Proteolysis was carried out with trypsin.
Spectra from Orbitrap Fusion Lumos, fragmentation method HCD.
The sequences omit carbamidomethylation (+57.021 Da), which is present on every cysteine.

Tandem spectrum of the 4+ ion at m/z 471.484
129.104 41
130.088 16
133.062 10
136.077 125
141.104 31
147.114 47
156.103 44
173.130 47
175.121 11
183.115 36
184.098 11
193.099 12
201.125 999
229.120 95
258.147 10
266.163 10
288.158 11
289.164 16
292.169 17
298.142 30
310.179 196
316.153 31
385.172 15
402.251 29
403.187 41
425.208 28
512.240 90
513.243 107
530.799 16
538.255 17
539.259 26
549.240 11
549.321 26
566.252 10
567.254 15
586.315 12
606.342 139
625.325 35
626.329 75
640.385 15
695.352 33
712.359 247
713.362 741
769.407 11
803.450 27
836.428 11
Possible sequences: {"MDGYNLESGLYEVHKK": "90%"}
Modified residues: none | Molecular formula: C83H127N21O27S | Monoisotopic mass: 1881.8931 Da | Share of listed intensity explained: 8% | Bonds covered: 4 of 15 | Order not fixed by the main ion series: M1-E7, S8-L10, E12-K15
Peak annotations:
129.10 → y1-H2O
130.09 → y1-NH3
136.08 → Imm-Y
147.11 → y1
530.80 → y9++
586.32 → y10-H2O++
640.39 → y5
803.45 → y6